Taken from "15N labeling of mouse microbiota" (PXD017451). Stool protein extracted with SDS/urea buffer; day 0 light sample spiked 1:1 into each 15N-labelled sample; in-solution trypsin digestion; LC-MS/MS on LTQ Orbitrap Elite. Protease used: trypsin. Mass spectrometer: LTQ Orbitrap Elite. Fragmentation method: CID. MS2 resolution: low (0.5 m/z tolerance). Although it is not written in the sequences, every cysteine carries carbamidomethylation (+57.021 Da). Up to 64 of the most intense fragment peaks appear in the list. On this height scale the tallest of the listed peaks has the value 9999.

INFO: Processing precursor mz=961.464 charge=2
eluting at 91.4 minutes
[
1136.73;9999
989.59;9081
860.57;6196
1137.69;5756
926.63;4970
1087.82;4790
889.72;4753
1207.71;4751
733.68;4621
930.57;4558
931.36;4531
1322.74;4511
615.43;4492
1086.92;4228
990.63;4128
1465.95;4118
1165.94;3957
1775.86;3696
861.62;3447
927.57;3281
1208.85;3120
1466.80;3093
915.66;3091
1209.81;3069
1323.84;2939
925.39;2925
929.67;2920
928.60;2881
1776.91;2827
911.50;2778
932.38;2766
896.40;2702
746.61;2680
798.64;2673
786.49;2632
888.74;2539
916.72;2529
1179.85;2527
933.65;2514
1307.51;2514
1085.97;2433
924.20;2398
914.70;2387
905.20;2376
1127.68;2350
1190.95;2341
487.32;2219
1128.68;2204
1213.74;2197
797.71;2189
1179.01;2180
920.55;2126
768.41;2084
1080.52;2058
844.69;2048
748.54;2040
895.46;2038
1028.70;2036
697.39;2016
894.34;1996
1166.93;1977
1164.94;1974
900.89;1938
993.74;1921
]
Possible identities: {"DIELEDAFENMGAQLVK": "99%"}
PTMs: none
Molecular formula: C83H132N20O30S
Intensity explained: 39%
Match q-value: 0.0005
Neutral mass: 1920.913 Da
Residues whose order the peaks leave open: D1-E5, G12-A13, Q14-V16
Ions assigned: 1136.73 [y10], 989.59 [y9], 860.57 [y8], 1137.69 [y10+i], 1207.71 [y11], 1322.74 [y12], 615.43 [y6], 990.63 [y9+i], 1775.86 [b16], 861.62 [y8+i], 1208.85 [y11+i], 1323.84 [y12+i], 1776.91 [b16+i], 746.61 [y7], 786.49 [b7], 933.65 [b8], 1307.51 [b11], 487.32 [y4], 768.41 [b7-H2O], 697.39 [b6-H2O]